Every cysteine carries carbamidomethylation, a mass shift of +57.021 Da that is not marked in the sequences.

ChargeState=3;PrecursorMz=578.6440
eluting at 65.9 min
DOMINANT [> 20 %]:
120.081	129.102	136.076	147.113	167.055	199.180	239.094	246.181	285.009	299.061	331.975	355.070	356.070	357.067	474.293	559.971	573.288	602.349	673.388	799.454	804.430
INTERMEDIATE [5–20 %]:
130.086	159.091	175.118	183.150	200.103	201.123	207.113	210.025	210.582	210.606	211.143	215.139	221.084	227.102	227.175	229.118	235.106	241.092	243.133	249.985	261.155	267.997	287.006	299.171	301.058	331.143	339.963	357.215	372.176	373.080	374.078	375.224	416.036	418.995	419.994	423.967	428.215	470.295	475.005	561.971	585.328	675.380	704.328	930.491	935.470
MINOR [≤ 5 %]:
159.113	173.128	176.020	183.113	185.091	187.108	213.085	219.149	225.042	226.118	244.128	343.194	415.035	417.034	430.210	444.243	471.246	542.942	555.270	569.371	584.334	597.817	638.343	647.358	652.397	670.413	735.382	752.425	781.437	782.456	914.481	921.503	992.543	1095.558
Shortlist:
#1 LIKDVTEMMAQVEVK (0.99)
Share of listed intensity explained: 33% | Cleavages seen: 12 of 14 | From protein: Laminin subunit beta-1 (LAMB1, P07942) | Organism: Homo sapiens | Precursor neutral mass: 1732.910 Da | Residues the ladder does not order: K3-D4
Fragment annotation: 129.102 y(1)-H2O; 130.086 y(1)-NH3; 147.113 y(1); 199.180 a(2); 227.175 b(2); 246.181 y(2); 299.171 int. AQV; 331.143 int. MAQ; 357.215 y(3)-H2O; 375.224 y(3); 428.215 int. AQVE; 430.210 int. MAQV; 444.243 int. KDVT; 470.295 b(4); 474.293 y(4); 569.371 b(5); 584.334 y(5)-H2O; 585.328 y(5)-NH3; 602.349 y(5); 652.397 b(6)-H2O; 670.413 b(6); 673.388 y(6); 781.437 b(7)-H2O; 799.454 b(7); 804.430 y(7); 930.491 b(8); 935.470 y(8)

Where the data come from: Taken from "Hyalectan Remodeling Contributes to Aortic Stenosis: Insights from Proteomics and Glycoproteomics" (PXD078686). The sample analysed here came from Homo sapiens. Protease: trypsin. Instrument: Q Exactive HF (fragmentation by HCD).